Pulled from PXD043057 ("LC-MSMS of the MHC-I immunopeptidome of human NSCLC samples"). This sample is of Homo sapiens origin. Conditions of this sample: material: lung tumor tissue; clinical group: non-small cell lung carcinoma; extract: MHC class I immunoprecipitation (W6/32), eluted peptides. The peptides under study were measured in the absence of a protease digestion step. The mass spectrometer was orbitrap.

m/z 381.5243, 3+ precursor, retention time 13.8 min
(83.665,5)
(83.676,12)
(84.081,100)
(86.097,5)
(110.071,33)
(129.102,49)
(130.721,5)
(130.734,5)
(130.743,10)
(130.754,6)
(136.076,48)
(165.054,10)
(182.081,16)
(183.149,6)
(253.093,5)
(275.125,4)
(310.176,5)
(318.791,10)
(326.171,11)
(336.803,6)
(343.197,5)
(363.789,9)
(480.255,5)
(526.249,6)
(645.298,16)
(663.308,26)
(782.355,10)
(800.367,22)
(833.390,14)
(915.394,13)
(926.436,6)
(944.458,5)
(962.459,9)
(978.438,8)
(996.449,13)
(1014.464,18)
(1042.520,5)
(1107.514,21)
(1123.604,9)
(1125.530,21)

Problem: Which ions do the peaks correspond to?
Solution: 182.081 is y1; 310.176 is y2; 526.249 is y4; 663.308 is y5; 800.367 is y6; 915.394 is y7; 1014.464 is y8; 343.197 is b3; 480.255 is b4; 833.390 is b7; 645.298 is y5-H2O; 782.355 is y6-H2O; 996.449 is y8-H2O; 326.171 is b3-NH3; 944.458 is b8-NH3; 253.093 is internal DH; 275.125 is internal HH; 84.081 is immonium K-NH3; 110.071 is immonium H; 136.076 is immonium Y

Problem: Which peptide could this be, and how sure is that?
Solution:
1. KVDHHTDKY: secure

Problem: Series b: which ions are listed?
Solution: b3, b4 and b7.

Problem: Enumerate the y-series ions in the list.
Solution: y1, y2, y4, y5, y6, y7 and y8.